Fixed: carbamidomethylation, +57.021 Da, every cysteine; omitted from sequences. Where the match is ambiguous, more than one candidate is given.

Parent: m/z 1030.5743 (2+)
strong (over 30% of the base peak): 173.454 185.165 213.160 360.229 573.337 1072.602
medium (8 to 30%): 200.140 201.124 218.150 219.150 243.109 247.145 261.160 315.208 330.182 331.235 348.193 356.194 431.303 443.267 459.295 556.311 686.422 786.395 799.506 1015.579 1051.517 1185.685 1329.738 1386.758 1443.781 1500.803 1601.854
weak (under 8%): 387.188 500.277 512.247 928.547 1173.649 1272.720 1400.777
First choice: VIFVTGGGGSIGSELINQIAK (prob. 99%)
Modified residues: none
Precursor error: +1.3 ppm
Bonds covered: 18 of 20
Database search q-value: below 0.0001
Protein: Polysaccharide biosynthesis protein (cap5D, D5RFH5)
Organism: Fusobacterium nucleatum
Fragment ions: a(2)+ at 185.165, y(2)-H2O+ at 200.140, y(2)-NH3+ at 201.124, b(2)+ at 213.160, y(2)+ at 218.150, int FV-CO at 219.150, int NQ at 243.109, int FV at 247.145, int IF at 261.160, int FVT-H2O at 330.182, y(3)+ at 331.235, int FVT at 348.193, int INQ at 356.194, b(3)+ at 360.229, int IGSE at 387.188, a(4)+ at 431.303, b(4)+ at 459.295, y(5)-NH3+ at 556.311, y(5)+ at 573.337, y(6)+ at 686.422, y(7)+ at 799.506, y(8)+ at 928.547, y(9)+ at 1015.579, y(10)+ at 1072.602, y(11)+ at 1185.685, y(12)+ at 1272.720, y(13)+ at 1329.738, y(14)+ at 1386.758, y(15)+ at 1443.781, y(16)+ at 1500.803, b(17)+ at 1601.854

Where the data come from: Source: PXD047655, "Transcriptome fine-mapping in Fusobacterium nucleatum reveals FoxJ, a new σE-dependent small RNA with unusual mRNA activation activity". The sample was taken from Fusobacterium nucleatum subsp. nucleatum ATCC 23726. Gel band excision with in-gel trypsin digestion, or reduction/alkylation, acetone precipitation, Lys-C/trypsin digestion of total protein; nanoLC-MS/MS on Orbitrap Fusion ETD with EASY-nLC 1000; MaxQuant label-free quantification. The sample: strain: ATCC 23726; material: cells; genome: NZ_CP028109.1. The peptides come from proteins digested with trypsin. Fragmentation by HCD; spectra measured on Orbitrap Fusion.